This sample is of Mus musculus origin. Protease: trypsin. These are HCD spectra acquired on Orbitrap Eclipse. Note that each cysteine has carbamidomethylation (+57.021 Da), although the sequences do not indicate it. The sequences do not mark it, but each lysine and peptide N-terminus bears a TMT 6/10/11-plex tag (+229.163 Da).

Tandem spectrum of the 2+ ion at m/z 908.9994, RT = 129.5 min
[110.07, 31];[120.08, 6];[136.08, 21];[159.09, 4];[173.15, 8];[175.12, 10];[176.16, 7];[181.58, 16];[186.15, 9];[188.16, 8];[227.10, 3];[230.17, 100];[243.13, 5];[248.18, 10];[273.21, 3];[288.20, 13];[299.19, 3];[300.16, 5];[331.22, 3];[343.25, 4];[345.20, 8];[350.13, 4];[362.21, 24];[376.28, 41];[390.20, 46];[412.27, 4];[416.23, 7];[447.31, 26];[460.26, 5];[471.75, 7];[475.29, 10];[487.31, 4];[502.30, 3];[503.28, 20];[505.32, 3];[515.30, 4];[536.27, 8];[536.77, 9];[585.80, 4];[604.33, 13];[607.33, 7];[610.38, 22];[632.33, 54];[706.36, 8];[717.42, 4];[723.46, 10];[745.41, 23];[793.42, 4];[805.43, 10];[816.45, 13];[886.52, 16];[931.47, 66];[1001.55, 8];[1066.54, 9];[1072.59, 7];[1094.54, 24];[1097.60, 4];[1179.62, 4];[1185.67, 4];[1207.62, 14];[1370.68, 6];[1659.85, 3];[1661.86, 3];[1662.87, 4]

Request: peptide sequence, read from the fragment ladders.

The precursor, m/z 908.9994 with charge state 2+, has neutral mass 1815.984 Da.

y series read C-terminus first; origin at water plus a proton (19.018):
y1 376.28: +357.26 = K(+229.16)
y2 447.31: +71.03 = A
y3 610.38: +163.07 = Y
y4 723.46: +113.08 = L/I
y5 886.52: +163.06 = Y
y6 1001.55: +115.03 = D
y7 1072.59: +71.04 = A
y8 1185.67: +113.08 = L/I
MH+ - last y ion: 631.32 = a gap (residues unknown)

Stepping through the b ions from the N-terminus, beginning from a proton (1.007):
b1 390.20: +389.19 = C(+57.02) with the terminal +229.16
b2 503.28: +113.08 = L/I
b3 632.33: +129.05 = E
b4 745.41: +113.08 = L/I
b5 816.45: +71.04 = A
b6 931.47: +115.02 = D
b7 1094.54: +163.07 = Y
b8 1207.62: +113.08 = L/I
b9 1370.68: +163.06 = Y
Beyond the last b ion, up to the whole peptide (MH+, less water): 428.30 = a mass that would fit A + K(+229.16)

It matches CLELADYLYAK, which is 1815.985 Da by calculation. The masses do not tell L from I, so that choice is not read from the ladders.

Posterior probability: 99%
Fragment annotation: y1 at 376.28, y2 at 447.31, y3 at 610.38, y4 at 723.46, y5 at 886.52, y6 at 1001.55, y7 at 1072.59, y8 at 1185.67, b1 at 390.20, b2 at 503.28, b3 at 632.33, b4 at 745.41, b5 at 816.45, b6 at 931.47, b7 at 1094.54, b8 at 1207.62, b9 at 1370.68, a1 at 362.21, a2 at 475.29, a3 at 604.33, a4 at 717.42, a7 at 1066.54, a8 at 1179.62, internal LE at 243.13, internal LAD at 300.16, internal ADY at 350.13, imm(Y) at 136.08, cleaved tag at 230.17